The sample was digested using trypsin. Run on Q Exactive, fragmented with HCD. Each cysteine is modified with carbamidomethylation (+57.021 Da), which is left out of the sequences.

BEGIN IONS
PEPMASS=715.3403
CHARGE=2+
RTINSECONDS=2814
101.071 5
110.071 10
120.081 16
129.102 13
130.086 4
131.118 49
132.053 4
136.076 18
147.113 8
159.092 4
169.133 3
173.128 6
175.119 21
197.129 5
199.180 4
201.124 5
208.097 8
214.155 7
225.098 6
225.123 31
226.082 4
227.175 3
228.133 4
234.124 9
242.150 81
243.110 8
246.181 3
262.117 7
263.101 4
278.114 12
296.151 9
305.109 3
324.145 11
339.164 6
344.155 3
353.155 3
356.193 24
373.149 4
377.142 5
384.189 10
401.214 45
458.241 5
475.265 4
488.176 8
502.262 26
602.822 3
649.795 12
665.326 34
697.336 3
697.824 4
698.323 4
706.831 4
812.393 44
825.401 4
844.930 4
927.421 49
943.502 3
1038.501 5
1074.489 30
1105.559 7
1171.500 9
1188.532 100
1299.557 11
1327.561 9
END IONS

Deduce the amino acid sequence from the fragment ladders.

Charge 2+ and m/z 715.3403 put the neutral mass of the precursor at 1428.666 Da.

y ladder, read from the C-terminal end, beginning with water plus a proton (19.018):
y1 175.119: +156.101 = R
y3 401.214: +226.095 = a gap consistent with E + P
y4 502.262: +101.048 = T
y5 665.326: +163.064 = Y
y6 812.393: +147.067 = F
y7 927.421: +115.028 = D
y8 1074.489: +147.068 = F
y9 1188.532: +114.043 = N
Step from the last y ion to MH+: 241.14 = a gap consistent with L/I + Q

b series from the N-terminal end, starting value H+ (1.007):
b2 242.150: +241.143 = a gap consistent with L/I + Q
b3 356.193: +114.043 = N

So far the sequence reads {241.143}NFDFYT{226.095}R, with masses in place of the unread parts.

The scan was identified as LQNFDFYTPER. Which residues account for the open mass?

241.143 Da is LQ, whose residues add up to 241.143.
226.095 Da is PE, whose residues add up to 226.095.
The whole peptide comes to 1428.667 Da, against 1428.666 measured.

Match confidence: 99%
Fragment annotation: imm. Q at 101.071; imm. F at 120.081; imm. Y at 136.076; y1 at 175.119; a2 at 214.155; b2-NH3 at 225.123; int(NF-CO) at 234.124; b2 at 242.150; int(QN) at 243.110; int(NF) at 262.117; int(FD) at 263.101; b3-NH3 at 339.164; b3 at 356.193; y3-NH3 at 384.189; y3 at 401.214; y4 at 502.262; y10-H2O++ at 649.795; y5 at 665.326; p-NH3++ at 706.831; y6 at 812.393; y7 at 927.421; y8 at 1074.489; y9-NH3 at 1171.500; y9 at 1188.532; y10-NH3 at 1299.557